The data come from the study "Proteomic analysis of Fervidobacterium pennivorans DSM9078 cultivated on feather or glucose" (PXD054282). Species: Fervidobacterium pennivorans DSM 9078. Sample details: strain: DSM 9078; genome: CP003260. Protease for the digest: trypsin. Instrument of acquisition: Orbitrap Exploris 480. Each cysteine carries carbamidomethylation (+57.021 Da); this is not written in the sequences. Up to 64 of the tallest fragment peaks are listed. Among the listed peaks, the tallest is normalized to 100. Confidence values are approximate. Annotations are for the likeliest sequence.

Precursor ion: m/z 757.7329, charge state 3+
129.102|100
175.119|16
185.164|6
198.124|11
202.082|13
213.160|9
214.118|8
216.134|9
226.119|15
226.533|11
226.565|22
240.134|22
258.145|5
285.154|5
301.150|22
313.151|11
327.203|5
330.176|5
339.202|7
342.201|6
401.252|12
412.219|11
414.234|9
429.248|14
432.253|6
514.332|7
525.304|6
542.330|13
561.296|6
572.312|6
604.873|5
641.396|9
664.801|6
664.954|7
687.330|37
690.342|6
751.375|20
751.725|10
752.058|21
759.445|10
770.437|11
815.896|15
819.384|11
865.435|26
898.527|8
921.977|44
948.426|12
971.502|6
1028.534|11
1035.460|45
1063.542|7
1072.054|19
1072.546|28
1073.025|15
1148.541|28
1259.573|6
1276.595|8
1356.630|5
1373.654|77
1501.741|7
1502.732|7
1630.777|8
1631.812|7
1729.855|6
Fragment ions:
175.119,y1
432.253,y3
561.296,y4
690.342,y5
819.384,y6
948.426,y7
1035.460,y8
1148.541,y9
1276.595,y10
1373.654,y11
687.330,y11^2+
1501.741,y12
751.375,y12^2+
1630.777,y13
815.896,y13^2+
1729.855,y14
865.435,y14^2+
921.977,y15^2+
971.502,y16^2+
1028.534,y17^2+
1072.054,y18^2+
216.134,b2
330.176,b3
429.248,b4
542.330,b5
641.396,b6
770.437,b7
898.527,b8
1259.573,y10-NH3
1356.630,y11-NH3
1063.542,y18-NH3^2+
198.124,b2-H2O
313.151,b3-NH3
412.219,b4-NH3
525.304,b5-NH3
401.252,a4
514.332,a5
751.725,prec-H2O^3+
752.058,prec-NH3^3+
185.164,VI-CO internal
202.082,SN internal
213.160,VI internal
214.118,NV internal
226.119,PQ internal
240.134,EK-H2O internal
258.145,EK internal
301.150,SNV internal
327.203,NVI internal
339.202,PQL internal
342.201,IVE internal
414.234,SNVI internal
1072.546,y18^2+ isotope
1502.732,y12 isotope
Best match: KSNVIVEKPQLSEEEEKER 0.99
Theoretical neutral mass: 2270.1754 Da; Share of listed intensity explained: 80%; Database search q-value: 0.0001; Observed mass: 2270.177 Da